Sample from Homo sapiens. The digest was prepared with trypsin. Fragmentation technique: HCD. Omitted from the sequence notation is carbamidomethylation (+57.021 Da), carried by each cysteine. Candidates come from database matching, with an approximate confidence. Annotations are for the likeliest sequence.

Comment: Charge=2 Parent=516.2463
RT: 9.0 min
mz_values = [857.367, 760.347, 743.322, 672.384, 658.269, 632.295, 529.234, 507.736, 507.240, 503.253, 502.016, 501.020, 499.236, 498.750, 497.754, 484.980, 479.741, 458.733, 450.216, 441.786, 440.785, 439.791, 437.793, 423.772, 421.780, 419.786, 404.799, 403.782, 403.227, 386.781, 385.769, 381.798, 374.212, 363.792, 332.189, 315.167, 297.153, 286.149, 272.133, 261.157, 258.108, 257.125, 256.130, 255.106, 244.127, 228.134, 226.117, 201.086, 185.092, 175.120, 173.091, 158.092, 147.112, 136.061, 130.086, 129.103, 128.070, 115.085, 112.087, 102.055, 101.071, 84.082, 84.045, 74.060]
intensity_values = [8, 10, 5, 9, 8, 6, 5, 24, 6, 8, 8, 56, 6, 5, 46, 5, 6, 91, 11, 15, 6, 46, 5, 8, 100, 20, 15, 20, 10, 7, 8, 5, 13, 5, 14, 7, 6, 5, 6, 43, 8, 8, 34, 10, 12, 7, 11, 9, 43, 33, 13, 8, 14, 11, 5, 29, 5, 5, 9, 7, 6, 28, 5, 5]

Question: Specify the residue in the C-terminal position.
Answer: Arginine, R.

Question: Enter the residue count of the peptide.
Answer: It has 8 residues.

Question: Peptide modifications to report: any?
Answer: No modification to report.

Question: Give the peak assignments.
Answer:
175.12: y1 +R
374.21: y3 +AQ
503.25: y4 +E
632.30: y5 +E
760.35: y6 +Q
458.73: y7 2+ +R
272.13: b2 +DR
529.23: b4 +QE
658.27: b5 +E
857.37: b7 +AQ
158.09: y1-NH3
286.15: y2-NH3
743.32: y6-NH3
450.22: y7-NH3 2+
255.11: b2-NH3
507.24: p-H2O 2+
507.74: p-NH3 2+
84.05: Imm-E-H2O
101.07: Imm-Q
102.06: Imm-E
112.09: Imm-R-NH3

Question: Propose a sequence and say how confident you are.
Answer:
- DRQEEAQR (confident, 99%)

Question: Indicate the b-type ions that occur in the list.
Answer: b2, b4, b5 and b7.